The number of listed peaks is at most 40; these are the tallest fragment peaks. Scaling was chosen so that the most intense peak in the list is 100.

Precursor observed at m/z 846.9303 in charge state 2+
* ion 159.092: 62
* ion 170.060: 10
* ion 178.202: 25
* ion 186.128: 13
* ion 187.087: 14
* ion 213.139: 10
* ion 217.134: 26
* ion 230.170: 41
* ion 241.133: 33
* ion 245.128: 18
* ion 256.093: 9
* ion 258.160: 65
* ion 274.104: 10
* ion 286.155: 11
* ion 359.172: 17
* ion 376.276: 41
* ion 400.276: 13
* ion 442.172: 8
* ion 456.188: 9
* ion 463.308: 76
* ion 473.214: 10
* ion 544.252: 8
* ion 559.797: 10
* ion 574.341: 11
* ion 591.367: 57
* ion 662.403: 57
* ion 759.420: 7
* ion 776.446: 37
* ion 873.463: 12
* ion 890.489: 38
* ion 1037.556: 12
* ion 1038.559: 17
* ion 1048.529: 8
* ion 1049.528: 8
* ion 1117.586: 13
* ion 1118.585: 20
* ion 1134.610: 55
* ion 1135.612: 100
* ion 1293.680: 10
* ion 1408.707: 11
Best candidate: WVDGTPFNNAQSK(tmt)
P(correct): 99%
Modifications: a TMT 6/10/11-plex tag on K13 | Calculated monoisotopic mass: 1691.8470 Da | Mass error: -0.6 ppm | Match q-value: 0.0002 | Protein: C-type lectin domain family 4 member F (Clec4f, P70194) | Observed mass: 1691.846 Da | Residues whose order the peaks leave open: W1-V2, D3-T5
Matched peaks:
159.092 immonium W
217.134 int PF-CO
230.170 intact tag
245.128 int PF
256.093 int DGT-H2O
258.160 a2
274.104 int DGT
286.155 b2
359.172 int PFN
376.276 y1
463.308 y2
473.214 int PFNN
544.252 int PFNNA
574.341 y3-NH3
591.367 y3
662.403 y4
759.420 y5-NH3
776.446 y5
873.463 y6-NH3
890.489 y6
1037.556 y7
1117.586 y8-NH3
1134.610 y8

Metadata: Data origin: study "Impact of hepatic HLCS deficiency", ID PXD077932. Sample origin: Mus musculus. Recorded for this sample: run type: fraction series; material: liver; genotype: Hlcs floxed; time: 24 h fasted; tmt mix: eGFP-injected control and iCre-injected Hlcs liver knockout; fraction: 1. Enzyme used for proteolysis: trypsin. The instrument was Orbitrap Fusion Lumos, and the fragmentation method was HCD.